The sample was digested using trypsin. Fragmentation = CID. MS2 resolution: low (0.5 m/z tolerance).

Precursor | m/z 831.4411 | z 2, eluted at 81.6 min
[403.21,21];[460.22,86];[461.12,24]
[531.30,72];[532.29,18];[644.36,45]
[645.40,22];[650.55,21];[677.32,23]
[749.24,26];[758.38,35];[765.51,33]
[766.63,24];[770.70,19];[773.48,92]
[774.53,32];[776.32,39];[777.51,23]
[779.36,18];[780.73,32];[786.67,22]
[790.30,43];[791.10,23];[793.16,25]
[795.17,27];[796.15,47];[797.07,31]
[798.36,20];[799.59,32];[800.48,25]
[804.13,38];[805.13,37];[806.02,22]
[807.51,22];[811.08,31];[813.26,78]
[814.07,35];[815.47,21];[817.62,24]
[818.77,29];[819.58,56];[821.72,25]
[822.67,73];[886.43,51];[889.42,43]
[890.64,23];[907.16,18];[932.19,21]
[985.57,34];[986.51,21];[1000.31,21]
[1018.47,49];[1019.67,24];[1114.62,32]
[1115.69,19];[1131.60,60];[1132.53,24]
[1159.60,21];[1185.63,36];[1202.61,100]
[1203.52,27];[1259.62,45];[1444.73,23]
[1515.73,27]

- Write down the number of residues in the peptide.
  16 amino acid residues.

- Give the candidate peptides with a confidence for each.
  EYLAAEVLELAGNAAK
Probability correct: 99%
Also possible: nothing close

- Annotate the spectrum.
  403.21 = y4; 460.22 = y5; 531.30 = y6; 644.36 = y7; 773.48 = y8; 886.43 = y9; 985.57 = y10; 1114.62 = y11; 1185.63 = y12; 677.32 = b6; 776.32 = b7; 889.42 = b8; 1018.47 = b9; 1131.60 = b10; 1202.61 = b11; 1259.62 = b12; 1444.73 = b14; 1515.73 = b15; 758.38 = b7-H2O; 822.67 = prec-H2O 2+; 461.12 = y5 isotope; 532.29 = y6 isotope; 645.40 = y7 isotope; 774.53 = y8 isotope; 777.51 = b7 isotope; 986.51 = y10 isotope; 1115.69 = y11 isotope; 1132.53 = b10 isotope; 1203.52 = b11 isotope

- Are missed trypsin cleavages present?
  No site was missed.

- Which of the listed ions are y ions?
  y4, y5, y6, y7, y8, y9, y10, y11 and y12.